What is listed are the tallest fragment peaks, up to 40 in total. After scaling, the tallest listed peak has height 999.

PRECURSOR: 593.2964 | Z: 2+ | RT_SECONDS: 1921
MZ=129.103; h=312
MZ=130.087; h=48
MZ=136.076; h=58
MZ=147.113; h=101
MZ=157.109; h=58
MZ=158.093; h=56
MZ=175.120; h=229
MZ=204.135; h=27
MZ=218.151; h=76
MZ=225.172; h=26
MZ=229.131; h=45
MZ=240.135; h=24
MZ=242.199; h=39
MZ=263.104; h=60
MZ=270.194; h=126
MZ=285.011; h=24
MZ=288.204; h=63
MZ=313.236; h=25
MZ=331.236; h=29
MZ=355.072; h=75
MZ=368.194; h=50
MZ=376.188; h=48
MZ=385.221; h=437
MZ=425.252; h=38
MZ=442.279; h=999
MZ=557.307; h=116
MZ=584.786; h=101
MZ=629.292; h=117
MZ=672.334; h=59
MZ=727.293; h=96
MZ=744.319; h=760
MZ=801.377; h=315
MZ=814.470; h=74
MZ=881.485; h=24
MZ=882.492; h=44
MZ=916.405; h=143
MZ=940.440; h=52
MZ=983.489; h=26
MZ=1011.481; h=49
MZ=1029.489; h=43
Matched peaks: y1 at 175.120; y4 at 442.279; y5 at 557.307; y6 at 672.334; y7 at 801.377; y8 at 916.405; y9 at 1029.489; b2 at 270.194; b3 at 385.221; b5 at 629.292; b6 at 744.319; b8 at 940.440; b9 at 1011.481; y1-H2O at 157.109; y1-NH3 at 158.093; y2-NH3 at 229.131; y4-NH3 at 425.252; b3-NH3 at 368.194; b6-NH3 at 727.293; a2 at 242.199; a9 at 983.489; precursor-NH3++ at 584.786
Top candidate: RLN(+0.98)EDDPVAR [confident, 99%]
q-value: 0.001; Neutral mass: 1184.578 Da

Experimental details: The digesting enzyme was trypsin. Mass spectrometer Orbitrap Fusion, fragmentation HCD.